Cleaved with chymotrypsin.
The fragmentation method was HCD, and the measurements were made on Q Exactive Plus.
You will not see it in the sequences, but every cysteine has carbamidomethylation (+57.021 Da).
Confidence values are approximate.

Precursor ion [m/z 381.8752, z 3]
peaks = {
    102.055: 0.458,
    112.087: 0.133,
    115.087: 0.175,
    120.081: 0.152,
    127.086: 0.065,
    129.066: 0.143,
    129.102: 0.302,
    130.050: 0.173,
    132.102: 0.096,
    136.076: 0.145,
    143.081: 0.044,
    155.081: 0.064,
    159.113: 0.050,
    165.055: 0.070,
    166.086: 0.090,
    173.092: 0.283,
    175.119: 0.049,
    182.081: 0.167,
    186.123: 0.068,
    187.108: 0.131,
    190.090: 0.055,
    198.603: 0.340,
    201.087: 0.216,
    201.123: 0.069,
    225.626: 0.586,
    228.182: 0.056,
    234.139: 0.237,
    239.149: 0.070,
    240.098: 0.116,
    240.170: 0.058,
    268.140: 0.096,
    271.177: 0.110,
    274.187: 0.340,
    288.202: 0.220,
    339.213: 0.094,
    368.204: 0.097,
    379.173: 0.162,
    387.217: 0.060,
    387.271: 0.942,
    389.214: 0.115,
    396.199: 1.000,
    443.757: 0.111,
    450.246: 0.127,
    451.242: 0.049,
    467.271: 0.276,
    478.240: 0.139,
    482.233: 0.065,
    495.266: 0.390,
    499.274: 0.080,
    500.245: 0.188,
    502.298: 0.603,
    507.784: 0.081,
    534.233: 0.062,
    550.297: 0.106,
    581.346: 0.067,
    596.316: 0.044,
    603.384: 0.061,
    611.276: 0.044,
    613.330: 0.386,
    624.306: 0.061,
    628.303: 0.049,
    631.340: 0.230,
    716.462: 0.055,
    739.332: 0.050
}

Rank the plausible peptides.
EQRVEDVRL (near certain, 99%)

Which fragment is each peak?
396.199 b3-H2O, 387.271 y3, 502.298 y4, 102.055 a1, 495.266 b4-H2O, 613.330 y5-H2O, 198.603 b3-H2O^2+, 631.340 y5, 288.202 y2, 500.245 internal-RVED, 379.173 b6^2+, 112.087 imm(R-NH3), 240.098 b2-H2O, 443.757 y7^2+, 271.177 y2-NH3, 132.102 y1, 507.784 y8^2+, 499.274 y8-NH3^2+, 624.306 b5-H2O, 739.332 b6-H2O